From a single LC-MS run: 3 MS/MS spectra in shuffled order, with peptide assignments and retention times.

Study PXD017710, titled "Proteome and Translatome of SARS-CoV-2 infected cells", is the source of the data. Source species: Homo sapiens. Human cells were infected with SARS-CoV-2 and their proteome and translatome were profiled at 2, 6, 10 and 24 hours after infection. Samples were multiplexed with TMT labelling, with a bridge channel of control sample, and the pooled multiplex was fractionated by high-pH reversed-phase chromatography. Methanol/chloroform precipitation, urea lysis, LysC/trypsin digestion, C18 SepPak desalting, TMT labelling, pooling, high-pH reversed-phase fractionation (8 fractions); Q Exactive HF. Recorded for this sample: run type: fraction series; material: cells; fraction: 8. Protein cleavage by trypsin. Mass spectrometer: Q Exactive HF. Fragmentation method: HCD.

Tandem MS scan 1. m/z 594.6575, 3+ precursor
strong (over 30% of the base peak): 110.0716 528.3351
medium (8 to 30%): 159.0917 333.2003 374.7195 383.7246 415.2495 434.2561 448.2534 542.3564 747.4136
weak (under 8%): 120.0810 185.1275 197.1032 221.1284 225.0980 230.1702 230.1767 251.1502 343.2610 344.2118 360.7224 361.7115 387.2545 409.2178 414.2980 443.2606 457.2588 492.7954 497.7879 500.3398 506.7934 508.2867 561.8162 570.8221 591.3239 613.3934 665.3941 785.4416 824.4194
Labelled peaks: b1+ +[TMT6plex]-N (344.21) | b2+ +A (415.25) | b3+ +I (528.34) | b4+ +H (665.39) | b4++ (333.20) | b5++ +T (383.72) | b6++ +F (457.26) | b7++ +V (506.79) | b8++ +Q (570.82) | b5-H2O++ (374.72) | b6-H2O++ (448.25) | b7-H2O++ (497.79) | b8-H2O++ (561.82) | a2+ (387.25) | a3+ (500.34) | int. AI (185.13) | int. SH-CO (197.10) | int. SH (225.10) | int. IH (251.15) | int. SHLA (409.22) | imm H (110.07) | imm F (120.08) | tag ion (230.17)
Shortlist:
1. [TMT6plex]-NAIHTFVQSGSHLAA (prob. 0.98)
RT (min): 56.0

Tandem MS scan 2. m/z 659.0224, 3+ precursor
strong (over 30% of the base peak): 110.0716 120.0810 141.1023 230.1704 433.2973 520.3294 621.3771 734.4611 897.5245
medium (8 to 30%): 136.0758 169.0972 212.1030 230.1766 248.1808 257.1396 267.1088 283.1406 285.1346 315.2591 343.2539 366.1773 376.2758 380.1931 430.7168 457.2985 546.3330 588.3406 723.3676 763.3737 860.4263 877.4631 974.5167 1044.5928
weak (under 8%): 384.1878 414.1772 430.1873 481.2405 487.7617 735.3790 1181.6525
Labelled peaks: y1+ +K[TMT6plex] (376.28) | y2+ +G (433.30) | y3+ +S (520.33) | y4+ +T (621.38) | y5+ +L (734.46) | y6+ +Y (897.52) | y7+ +F (1044.59) | y8+ +H (1181.65) | b2+ +AP (169.10) | b4+ +PN (380.19) | b14-NH3++ (763.37) | a2+ (141.10) | int. PN (212.10) | int. HF-CO (257.14) | int. EH (267.11) | int. PNA (283.14) | int. HF (285.13) | int. PNAT (384.19) | int. EHF (414.18) | int. TLEH (481.24) | imm H (110.07) | imm F (120.08) | imm Y (136.08) | tag ion (230.17)
Shortlist:
1. APPNATLEHFYLTSGK[TMT6plex] (prob. 0.99)
RT (min): 69.7

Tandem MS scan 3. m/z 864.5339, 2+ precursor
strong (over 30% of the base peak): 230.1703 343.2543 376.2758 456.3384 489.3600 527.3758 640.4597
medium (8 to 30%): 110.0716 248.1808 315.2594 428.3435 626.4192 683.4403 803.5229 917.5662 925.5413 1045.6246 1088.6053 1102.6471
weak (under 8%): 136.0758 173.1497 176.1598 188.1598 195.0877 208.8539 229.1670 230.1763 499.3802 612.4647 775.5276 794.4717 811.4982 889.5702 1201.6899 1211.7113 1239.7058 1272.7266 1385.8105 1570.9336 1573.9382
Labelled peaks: y1+ +K[TMT6plex] (376.28) | y2+ +I (489.36) | y3+ +H (626.42) | y4+ +G (683.44) | y5+ +Q (811.50) | y6+ +N (925.54) | y7+ +Y (1088.61) | y8+ +L (1201.69) | y9+ +A (1272.73) | y10+ +L (1385.81) | b1+ +[TMT6plex]-L (343.25) | b2+ +L (456.34) | b3+ +A (527.38) | b4+ +L (640.46) | b5+ +Y (803.52) | b6+ +N (917.57) | b7+ +Q (1045.62) | b8+ +G (1102.65) | b9+ +H (1239.71) | y5-NH3+ (794.47) | a1+ (315.26) | a2+ (428.34) | a3+ (499.38) | a4+ (612.46) | a5+ (775.53) | a6+ (889.57) | a9+ (1211.71) | int. GH (195.09) | imm H (110.07) | imm Y (136.08) | tag ion (230.17)
Shortlist:
1. [TMT6plex]-LLALYNQGHIK[TMT6plex] (prob. 0.99)
RT (min): 80.5